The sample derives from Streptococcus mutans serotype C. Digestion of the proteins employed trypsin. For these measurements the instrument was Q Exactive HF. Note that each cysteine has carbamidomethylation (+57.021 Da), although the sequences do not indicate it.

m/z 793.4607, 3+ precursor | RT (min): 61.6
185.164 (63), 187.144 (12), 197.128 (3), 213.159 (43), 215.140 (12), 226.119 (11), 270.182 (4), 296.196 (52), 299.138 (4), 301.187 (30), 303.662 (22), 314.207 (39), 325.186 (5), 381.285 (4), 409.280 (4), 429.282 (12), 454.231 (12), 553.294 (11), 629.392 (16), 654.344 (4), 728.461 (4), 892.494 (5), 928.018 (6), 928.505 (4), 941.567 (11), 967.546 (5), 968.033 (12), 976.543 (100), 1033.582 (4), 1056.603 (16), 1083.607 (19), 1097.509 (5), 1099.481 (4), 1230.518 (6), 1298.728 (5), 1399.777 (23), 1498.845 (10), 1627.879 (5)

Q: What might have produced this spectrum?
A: VITLPAGVEVTNKDNVVTVKGPK
Confidence in the match: secure

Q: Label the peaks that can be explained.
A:
- a(2), 185.164
- IT-CO internal, 187.144
- IT-H2O internal, 197.128
- b(2), 213.159
- IT internal, 215.140
- PAG internal, 226.119
- b(3)-H2O, 296.196
- y(3), 301.187
- b(3), 314.207
- PAGV internal, 325.186
- b(4)-H2O, 409.280
- y(4), 429.282
- PAGVE internal, 454.231
- PAGVEV internal, 553.294
- y(6), 629.392
- y(7), 728.461
- y(17) 2+, 892.494
- y(18) 2+, 928.018
- y(9), 941.567
- y(19)-H2O 2+, 967.546
- y(19)-NH3 2+, 968.033
- y(19) 2+, 976.543
- y(10), 1056.603
- y(21) 2+, 1083.607
- y(12), 1298.728
- y(13), 1399.777
- y(14), 1498.845
- y(15), 1627.879

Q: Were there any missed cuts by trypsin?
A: Yes; the enzyme missed 2, after K13 and K20.

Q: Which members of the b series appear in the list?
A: b2 and b3.

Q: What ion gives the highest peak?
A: The m/z 976.543 peak is y(19) 2+, meaning the last 19 residues (PAGVEVTNKDNVVTVKGPK), charge 2+.